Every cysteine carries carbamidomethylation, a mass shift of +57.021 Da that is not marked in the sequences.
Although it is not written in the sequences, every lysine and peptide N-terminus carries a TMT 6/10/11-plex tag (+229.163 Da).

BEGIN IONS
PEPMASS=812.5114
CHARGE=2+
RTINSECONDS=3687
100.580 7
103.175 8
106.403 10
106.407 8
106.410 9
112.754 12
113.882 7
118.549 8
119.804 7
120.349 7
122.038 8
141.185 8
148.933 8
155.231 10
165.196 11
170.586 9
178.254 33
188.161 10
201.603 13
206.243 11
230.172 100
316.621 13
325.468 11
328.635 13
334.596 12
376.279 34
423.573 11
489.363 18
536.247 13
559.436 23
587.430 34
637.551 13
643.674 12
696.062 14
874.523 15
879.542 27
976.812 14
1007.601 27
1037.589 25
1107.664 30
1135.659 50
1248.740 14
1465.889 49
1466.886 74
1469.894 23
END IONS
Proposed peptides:
1) KYEQQIK 98%
Calculated mass: 1622.9964 Da; Mass error: +7.3 ppm; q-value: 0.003; From protein: Binding-protein-dependent transport systems inner membrane component (Dhaf_3019, B8FZY1); Organism: Desulfitobacterium hafniense; Peptide ends: one end was not made by the enzyme; Order not shown by the fragments: none
Fragment ions: whole tag 230.172, b5 1135.659, y1 376.279, b1 587.430, a5 1107.664, b4 1007.601, b3 879.542, y6 1037.589, a1 559.436, y2 489.363, y5 874.523, b6 1248.740

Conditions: Organism: Desulfitobacterium hafniense DCB-2. Recorded for this sample: strain: DCB-2; material: cells; extract: OFF-Gel peptide fraction; fraction: 11. The peptides come from proteins digested with trypsin. MS2 spectra: HCD, acquired on Orbitrap Fusion Lumos.